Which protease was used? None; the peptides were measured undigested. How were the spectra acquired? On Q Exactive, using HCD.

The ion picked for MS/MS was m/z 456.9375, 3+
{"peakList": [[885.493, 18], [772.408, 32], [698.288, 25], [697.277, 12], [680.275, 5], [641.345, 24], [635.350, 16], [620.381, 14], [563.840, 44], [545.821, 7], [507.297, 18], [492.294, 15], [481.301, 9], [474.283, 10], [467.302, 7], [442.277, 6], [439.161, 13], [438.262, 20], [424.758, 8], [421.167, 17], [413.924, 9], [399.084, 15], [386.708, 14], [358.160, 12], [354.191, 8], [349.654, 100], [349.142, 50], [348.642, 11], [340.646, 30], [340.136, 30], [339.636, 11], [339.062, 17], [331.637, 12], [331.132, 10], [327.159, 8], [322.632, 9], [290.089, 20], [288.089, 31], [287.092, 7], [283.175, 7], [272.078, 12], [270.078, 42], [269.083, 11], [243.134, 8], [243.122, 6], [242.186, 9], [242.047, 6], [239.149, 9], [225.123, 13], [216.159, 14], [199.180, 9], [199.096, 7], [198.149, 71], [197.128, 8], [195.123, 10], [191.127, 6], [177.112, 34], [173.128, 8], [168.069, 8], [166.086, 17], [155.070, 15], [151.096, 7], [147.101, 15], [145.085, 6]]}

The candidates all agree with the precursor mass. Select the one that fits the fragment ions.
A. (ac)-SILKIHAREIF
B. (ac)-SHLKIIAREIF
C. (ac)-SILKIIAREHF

Final answer: A, (ac)-SILKIHAREIF. Count the b and y ions that match: 11 for A, 5 for B and 8 for C.

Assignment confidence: near certain, 99%
Peak assignments: 166.086 y1, 635.350 y5, 772.408 y6, 386.708 y6(2+), 885.493 y7, 507.297 y8(2+), 563.840 y9(2+), 620.381 y10(2+), 413.924 y10(3+), 243.134 b2, 481.301 b8(2+), 545.821 b9(2+), 225.123 b2-H2O